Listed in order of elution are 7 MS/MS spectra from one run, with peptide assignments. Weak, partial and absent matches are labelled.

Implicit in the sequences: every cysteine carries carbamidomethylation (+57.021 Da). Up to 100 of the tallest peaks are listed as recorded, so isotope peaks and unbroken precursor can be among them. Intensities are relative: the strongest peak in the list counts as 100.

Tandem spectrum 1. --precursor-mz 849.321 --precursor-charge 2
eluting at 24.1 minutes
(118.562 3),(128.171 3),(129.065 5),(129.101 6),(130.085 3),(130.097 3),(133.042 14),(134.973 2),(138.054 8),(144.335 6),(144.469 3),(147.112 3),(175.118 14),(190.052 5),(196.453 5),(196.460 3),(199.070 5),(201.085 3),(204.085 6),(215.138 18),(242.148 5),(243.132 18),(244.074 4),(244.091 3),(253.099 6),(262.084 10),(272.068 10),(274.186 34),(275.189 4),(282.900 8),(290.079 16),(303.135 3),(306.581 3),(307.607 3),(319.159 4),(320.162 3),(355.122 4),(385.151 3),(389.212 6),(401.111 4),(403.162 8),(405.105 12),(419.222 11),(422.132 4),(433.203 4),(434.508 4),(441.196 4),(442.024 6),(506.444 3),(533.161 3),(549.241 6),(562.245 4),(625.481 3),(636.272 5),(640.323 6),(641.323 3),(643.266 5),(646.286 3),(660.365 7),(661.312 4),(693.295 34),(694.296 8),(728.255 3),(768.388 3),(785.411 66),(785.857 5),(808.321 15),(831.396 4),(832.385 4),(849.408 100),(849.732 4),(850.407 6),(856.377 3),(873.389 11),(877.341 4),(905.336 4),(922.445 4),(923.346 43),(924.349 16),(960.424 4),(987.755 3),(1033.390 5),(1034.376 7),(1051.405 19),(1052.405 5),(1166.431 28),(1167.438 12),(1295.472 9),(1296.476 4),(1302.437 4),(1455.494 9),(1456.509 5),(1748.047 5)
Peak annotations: nothing assigned
Best candidate: not identified

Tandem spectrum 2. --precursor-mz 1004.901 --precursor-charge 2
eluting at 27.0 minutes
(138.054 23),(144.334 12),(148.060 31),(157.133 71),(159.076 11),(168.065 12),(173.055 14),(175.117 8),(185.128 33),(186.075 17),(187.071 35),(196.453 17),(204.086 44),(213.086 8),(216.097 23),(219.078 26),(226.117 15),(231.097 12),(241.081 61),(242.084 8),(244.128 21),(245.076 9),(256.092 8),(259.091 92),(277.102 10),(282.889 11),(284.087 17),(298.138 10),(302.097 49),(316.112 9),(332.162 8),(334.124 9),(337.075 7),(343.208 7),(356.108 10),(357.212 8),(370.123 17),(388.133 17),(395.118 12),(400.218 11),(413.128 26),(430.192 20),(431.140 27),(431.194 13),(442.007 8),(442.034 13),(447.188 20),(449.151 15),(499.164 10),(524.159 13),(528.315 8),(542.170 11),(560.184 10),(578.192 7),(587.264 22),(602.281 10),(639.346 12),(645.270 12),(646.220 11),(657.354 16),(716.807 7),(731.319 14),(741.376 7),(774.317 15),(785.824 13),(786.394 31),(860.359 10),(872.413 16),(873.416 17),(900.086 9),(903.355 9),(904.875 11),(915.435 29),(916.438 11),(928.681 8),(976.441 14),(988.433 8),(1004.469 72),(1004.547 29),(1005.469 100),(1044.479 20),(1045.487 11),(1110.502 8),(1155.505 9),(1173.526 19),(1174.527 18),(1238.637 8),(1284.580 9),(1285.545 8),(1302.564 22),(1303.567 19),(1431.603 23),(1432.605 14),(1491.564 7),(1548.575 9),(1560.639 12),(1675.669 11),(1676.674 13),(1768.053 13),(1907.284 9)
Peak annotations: nothing assigned
Best candidate: no reliable match

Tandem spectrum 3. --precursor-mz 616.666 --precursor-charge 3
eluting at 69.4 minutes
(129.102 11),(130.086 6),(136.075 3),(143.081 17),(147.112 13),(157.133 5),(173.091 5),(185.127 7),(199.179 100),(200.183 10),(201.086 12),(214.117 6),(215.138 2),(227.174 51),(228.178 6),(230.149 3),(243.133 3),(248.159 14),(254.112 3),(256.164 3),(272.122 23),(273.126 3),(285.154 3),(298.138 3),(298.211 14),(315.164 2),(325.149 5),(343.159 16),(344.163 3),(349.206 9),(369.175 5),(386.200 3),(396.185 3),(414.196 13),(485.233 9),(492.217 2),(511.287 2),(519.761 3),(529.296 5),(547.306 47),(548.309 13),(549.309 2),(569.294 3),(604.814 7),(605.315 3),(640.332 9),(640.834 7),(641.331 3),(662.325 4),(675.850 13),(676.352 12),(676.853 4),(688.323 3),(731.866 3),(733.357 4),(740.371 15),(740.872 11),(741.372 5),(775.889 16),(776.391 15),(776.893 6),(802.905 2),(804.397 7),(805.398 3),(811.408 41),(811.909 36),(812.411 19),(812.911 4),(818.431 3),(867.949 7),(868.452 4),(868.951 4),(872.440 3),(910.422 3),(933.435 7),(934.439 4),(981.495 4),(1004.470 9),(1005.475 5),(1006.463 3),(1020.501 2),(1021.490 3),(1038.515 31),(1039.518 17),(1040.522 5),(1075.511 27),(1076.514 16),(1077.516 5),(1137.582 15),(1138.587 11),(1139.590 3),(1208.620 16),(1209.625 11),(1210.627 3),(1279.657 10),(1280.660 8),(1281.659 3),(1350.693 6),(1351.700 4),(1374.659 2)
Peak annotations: nothing assigned
Best candidate: none found

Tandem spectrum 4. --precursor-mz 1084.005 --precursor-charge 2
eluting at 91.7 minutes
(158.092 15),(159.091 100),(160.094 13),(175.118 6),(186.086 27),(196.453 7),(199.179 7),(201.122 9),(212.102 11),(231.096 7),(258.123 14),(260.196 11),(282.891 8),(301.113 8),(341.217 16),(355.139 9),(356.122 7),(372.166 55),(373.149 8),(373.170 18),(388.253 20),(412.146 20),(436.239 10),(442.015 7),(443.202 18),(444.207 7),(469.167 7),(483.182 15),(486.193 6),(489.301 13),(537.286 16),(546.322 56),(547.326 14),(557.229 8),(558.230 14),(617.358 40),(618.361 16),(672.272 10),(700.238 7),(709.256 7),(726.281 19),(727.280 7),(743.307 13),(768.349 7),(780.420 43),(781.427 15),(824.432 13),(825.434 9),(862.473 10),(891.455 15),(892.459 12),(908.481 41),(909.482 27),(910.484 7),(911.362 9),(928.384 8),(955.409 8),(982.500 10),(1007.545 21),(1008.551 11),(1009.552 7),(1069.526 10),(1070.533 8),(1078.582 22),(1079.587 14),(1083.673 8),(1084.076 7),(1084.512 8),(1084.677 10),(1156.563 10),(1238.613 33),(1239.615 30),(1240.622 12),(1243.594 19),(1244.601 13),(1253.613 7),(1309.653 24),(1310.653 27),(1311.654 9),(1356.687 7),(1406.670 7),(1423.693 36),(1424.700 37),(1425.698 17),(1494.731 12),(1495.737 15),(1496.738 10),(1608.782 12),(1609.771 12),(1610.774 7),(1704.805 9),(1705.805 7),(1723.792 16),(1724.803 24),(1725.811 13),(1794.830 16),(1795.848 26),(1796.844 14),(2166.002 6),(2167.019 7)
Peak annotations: nothing assigned
Best candidate: none found

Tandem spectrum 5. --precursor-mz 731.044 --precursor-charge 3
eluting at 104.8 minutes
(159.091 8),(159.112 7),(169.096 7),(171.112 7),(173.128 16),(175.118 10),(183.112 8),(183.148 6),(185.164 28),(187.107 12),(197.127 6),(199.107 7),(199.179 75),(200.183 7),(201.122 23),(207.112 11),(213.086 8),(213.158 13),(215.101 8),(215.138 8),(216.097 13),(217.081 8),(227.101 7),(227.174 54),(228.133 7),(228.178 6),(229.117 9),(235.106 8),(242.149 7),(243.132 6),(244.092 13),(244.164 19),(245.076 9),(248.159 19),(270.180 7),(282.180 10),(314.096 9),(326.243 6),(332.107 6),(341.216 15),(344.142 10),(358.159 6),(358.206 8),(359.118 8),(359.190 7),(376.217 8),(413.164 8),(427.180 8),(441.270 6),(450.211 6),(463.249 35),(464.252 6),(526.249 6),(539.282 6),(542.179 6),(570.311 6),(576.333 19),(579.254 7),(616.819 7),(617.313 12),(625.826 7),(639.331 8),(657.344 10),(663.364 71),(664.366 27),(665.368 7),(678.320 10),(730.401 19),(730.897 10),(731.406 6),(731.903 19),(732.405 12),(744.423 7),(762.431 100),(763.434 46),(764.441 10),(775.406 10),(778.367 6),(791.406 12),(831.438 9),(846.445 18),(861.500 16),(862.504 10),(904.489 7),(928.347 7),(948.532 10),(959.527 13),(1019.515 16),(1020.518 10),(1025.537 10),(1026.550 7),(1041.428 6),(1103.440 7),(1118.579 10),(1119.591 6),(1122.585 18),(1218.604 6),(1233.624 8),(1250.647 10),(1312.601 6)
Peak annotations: nothing assigned
Best candidate: unknown

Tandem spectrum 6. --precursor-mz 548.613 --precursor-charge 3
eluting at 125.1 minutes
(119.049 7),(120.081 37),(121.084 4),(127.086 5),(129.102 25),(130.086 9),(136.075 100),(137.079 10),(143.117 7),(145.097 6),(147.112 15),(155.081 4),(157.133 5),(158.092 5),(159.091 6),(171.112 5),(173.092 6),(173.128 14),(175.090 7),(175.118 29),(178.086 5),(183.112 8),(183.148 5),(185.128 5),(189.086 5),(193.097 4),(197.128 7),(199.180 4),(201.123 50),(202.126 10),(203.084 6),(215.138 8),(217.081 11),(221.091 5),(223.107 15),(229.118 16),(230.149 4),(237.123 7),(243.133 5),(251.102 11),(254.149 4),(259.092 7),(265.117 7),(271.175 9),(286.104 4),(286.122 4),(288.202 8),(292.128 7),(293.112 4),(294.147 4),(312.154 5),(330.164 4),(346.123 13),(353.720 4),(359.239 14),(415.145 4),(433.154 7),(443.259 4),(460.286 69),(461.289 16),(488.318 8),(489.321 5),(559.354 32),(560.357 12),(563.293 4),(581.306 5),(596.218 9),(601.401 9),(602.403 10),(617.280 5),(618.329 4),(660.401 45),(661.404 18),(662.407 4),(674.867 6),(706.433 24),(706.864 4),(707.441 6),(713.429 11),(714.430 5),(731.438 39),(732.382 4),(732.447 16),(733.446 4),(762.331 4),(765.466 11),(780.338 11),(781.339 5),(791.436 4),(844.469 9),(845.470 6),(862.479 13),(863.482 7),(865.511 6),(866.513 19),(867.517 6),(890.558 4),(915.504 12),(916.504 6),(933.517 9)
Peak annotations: nothing assigned
Best candidate: unknown

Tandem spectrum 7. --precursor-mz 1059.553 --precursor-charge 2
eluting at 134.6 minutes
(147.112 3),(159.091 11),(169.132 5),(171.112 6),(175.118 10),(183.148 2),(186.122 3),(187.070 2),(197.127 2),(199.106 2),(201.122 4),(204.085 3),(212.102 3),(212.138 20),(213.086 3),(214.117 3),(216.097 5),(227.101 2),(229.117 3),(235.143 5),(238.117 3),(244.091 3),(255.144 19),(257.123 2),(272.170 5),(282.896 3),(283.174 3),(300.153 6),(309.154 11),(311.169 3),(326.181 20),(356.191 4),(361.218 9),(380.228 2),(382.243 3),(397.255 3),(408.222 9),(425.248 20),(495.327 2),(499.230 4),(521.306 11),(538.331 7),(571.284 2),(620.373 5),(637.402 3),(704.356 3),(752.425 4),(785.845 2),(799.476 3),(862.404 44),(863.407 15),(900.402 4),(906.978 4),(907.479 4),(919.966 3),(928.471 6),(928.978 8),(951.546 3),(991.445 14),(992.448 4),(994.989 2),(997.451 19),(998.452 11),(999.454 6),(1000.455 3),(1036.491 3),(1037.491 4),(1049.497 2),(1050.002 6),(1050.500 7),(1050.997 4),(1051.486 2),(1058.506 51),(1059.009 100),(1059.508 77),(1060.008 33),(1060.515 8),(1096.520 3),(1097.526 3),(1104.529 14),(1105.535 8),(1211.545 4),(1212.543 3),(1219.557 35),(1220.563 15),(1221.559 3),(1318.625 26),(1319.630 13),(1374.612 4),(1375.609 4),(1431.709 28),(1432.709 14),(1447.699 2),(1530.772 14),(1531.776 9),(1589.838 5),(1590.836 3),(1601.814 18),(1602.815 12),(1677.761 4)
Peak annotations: nothing assigned
Best candidate: no confident match

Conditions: Sample from Sparus aurata. Recorded for this sample: material: skin mucus; treatment: hypoxia. The enzyme used for digestion was trypsin. Instrument for these spectra: Q Exactive.